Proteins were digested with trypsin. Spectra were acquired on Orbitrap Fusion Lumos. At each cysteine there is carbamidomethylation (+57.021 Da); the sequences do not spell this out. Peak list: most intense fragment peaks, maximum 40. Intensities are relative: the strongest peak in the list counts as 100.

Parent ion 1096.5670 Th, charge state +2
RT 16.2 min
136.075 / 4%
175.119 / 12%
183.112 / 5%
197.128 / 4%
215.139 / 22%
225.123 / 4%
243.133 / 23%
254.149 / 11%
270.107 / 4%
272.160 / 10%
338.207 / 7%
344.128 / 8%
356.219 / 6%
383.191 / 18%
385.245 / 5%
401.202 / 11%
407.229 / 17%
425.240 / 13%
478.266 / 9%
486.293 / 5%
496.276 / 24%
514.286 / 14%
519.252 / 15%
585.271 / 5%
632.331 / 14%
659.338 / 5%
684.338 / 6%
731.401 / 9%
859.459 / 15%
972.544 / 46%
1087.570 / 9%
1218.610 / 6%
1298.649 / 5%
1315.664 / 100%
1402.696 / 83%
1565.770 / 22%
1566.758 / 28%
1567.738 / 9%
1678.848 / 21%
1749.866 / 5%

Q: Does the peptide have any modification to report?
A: No reportable modification.

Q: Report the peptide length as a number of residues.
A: The peptide is 19 residues long.

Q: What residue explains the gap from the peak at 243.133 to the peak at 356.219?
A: The two peaks differ by 113.086; this matches leucine or isoleucine (L/I), residue mass 113.084.

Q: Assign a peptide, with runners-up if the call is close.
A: EILSALYSPMDIQVLSQER (confidence 0.99)

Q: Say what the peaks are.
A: 136.08: immonium Y, 175.12: y1, 215.14: a2, 225.12: b2-H2O, 243.13: b2, 254.15: LSA-H2O internal, 272.16: LSA internal, 338.21: b3-H2O, 344.13: PMD internal, 356.22: b3, 385.25: ILSA internal, 425.24: b4-H2O, 486.29: a5, 496.28: b5-H2O, 514.29: b5, 519.25: y4, 585.27: PMDIQ internal, 632.33: y5, 684.34: PMDIQV internal, 731.40: y6, 859.46: y7, 972.54: y8, 1087.57: y9, 1218.61: y10, 1298.65: y11-NH3, 1315.66: y11, 1402.70: y12, 1565.77: y13, 1678.85: y14, 1749.87: y15

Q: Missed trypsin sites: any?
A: None were missed.